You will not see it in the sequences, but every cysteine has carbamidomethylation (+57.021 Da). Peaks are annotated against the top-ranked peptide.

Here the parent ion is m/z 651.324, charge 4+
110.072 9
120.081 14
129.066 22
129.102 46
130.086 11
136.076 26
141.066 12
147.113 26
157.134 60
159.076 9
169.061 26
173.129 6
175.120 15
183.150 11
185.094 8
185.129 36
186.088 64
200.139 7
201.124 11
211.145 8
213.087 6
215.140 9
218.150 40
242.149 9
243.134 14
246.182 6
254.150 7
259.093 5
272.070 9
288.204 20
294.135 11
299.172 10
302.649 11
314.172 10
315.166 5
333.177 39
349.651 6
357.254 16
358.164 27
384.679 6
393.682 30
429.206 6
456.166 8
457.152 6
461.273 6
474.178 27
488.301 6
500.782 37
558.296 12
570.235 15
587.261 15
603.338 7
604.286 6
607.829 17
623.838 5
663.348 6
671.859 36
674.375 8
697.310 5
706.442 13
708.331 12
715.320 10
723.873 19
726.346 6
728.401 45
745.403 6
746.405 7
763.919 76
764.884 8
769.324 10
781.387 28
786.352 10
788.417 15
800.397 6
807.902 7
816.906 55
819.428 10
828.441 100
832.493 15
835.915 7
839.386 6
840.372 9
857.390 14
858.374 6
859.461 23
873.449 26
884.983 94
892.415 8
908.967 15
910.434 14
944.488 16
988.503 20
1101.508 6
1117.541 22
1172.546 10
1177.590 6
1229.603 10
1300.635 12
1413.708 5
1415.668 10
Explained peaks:
816.906 → y15^2
129.102 → y1-H2O
218.150 → y2
333.177 → y3
781.387 → y14^2
474.178 → b4
873.449 → y16^2
147.113 → y1
723.873 → y13^2
944.488 → y18^2
570.235 → b5-NH3
908.967 → y17^2
587.261 → b5
857.390 → b8
130.086 → y1-NH3
201.124 → y2-NH3
299.172 → int. ANL
715.320 → b6
786.352 → b7
840.372 → b8-NH3
272.070 → b2-NH3
456.166 → b4-H2O
200.139 → y2-H2O
807.902 → y15-H2O^2
457.152 → b4-NH3
461.273 → y4
839.386 → b8-H2O
623.838 → y11^2
315.166 → y3-H2O
697.310 → b6-H2O
Candidate peptides: {"QCANLQAAIADAEQRGEMALKDAK": 0.99}
Chemical formula: C106H180N34O38S2
Calculated monoisotopic mass: 2601.2639 Da
Intensity explained: 29%
Cleavages seen: 13 of 23
Measured neutral mass: 2601.267 Da

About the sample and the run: Organism: Homo sapiens. Conditions of this sample: material: integrin adhesion complexes from keratinocytes; time: 72 h culture; extract: DTBP-crosslinked integrin adhesion complex isolation, in-gel trypsin digestion. Proteins were subjected to digestion with trypsin. The mass spectrometer used for acquisition was Q Exactive HF.